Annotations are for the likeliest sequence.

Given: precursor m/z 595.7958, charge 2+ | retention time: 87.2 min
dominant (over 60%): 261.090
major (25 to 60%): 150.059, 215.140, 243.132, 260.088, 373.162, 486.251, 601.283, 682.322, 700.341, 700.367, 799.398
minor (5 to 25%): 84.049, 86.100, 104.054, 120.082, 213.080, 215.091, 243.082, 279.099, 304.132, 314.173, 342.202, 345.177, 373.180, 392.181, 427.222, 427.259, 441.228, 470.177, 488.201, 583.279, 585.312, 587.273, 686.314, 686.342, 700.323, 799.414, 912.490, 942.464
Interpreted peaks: 150.059 y1 +M, 279.099 y2 +E, 392.181 y3 +L, 260.088 b3 +SGD, 373.162 b4 +L, 486.251 b5 +I, 601.283 b6 +D, 700.341 b7 +V, 799.414 b8 +V, 912.490 b9 +L, 261.090 y2-H2O, 583.279 b6-H2O, 345.177 a4, 215.140 internal-LE-CO, 243.132 internal-LE, 342.202 internal-DLI, 104.054 imm M
Proposed peptides:
1. SGDLIDVVLEM: 99%
Molecular formula: C51H87N11O19S | Theoretical neutral mass: 1189.5900 Da | Precursor mass error: -10.9 ppm | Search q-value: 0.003 | Cleavage: one end was not made by the enzyme

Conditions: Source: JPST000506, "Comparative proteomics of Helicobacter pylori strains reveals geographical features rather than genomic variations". Recorded for this sample: organism: Helicobacter pylori. Protein cleavage by trypsin.